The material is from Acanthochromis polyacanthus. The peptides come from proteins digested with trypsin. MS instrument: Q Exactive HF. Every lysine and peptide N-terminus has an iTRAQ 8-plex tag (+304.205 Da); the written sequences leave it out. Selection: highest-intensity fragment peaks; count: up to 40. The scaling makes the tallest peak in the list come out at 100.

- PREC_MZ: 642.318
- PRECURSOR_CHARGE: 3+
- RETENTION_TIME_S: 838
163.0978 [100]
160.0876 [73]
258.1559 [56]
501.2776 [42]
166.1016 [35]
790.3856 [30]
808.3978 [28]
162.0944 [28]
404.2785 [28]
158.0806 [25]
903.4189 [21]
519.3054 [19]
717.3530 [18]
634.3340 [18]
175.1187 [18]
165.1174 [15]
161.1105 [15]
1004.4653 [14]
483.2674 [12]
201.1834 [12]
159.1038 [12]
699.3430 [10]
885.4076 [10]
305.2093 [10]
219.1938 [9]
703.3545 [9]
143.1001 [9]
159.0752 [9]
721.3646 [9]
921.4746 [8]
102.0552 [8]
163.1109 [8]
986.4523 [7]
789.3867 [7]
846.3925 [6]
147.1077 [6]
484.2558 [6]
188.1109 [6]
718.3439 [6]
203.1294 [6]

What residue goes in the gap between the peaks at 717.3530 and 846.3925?
Spacing 129.0395 -> glutamate (E), residue mass 129.0426.

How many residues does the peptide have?
Number of residues: 15.

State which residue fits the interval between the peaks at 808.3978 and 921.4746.
The gap equals 113.0768 and corresponds to leucine or isoleucine (L/I), which has a residue mass of 113.0841.

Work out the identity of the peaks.
| m/z | ion |
|---|---|
| 102.0552 | imm(E) |
| 159.0752 | TG internal |
| 175.1187 | y1 |
| 258.1559 | y2-H2O |
| 404.2785 | b1 |
| 483.2674 | y4-H2O |
| 484.2558 | y4-NH3 |
| 501.2776 | y4 |
| 519.3054 | b2 |
| 634.3340 | b3 |
| 699.3430 | y6-H2O |
| 703.3545 | b4-H2O |
| 717.3530 | y6 |
| 721.3646 | b4 |
| 790.3856 | b5-H2O |
| 808.3978 | b5 |
| 846.3925 | y7 |
| 885.4076 | y8-H2O |
| 903.4189 | y8 |
| 921.4746 | b6 |
| 986.4523 | y9-H2O |
| 1004.4653 | y9 |

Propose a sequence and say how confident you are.
- VDN(+0.98)SSLTGESEPQTR (prob. 99%)

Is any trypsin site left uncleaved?
None.